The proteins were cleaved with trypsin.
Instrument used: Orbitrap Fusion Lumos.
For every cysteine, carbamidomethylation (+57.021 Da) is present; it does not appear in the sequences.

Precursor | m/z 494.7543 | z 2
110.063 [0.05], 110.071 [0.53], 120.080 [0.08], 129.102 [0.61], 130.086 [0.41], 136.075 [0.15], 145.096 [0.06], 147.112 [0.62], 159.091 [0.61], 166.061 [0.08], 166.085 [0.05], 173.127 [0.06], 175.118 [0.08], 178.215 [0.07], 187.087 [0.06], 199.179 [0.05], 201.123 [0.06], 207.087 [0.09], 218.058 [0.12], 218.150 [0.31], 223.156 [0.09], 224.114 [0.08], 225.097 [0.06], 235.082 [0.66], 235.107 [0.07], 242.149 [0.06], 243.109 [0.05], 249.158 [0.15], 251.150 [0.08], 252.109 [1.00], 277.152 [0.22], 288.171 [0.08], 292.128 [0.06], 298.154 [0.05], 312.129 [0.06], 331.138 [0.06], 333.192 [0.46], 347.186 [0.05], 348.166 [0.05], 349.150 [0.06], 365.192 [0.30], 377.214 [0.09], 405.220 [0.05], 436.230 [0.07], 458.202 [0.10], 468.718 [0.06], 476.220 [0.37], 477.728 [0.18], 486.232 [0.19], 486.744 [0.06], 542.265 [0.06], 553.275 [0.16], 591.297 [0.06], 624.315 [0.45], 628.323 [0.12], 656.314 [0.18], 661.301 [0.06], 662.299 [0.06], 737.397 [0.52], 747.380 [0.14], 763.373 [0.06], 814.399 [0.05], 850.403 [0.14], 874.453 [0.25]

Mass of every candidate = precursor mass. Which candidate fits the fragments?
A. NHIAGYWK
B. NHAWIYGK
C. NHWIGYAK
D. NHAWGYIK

Final answer: A, NHIAGYWK.

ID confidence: 99%
What each peak is: immonium H = 110.071 | y(1)-H2O = 129.102 | y(1)-NH3 = 130.086 | immonium Y = 136.075 | y(1) = 147.112 | immonium W = 159.091 | internal HI-CO = 223.156 | a(2) = 224.114 | b(2)-NH3 = 235.082 | internal IAG = 242.149 | internal HI = 251.150 | b(2) = 252.109 | internal AGY = 292.128 | y(2) = 333.192 | b(3)-H2O = 347.186 | b(3)-NH3 = 348.166 | b(3) = 365.192 | b(4) = 436.230 | b(5)-NH3 = 476.220 | y(4) = 553.275 | y(5) = 624.315 | a(6) = 628.323 | b(6) = 656.314 | y(6) = 737.397 | y(7) = 874.453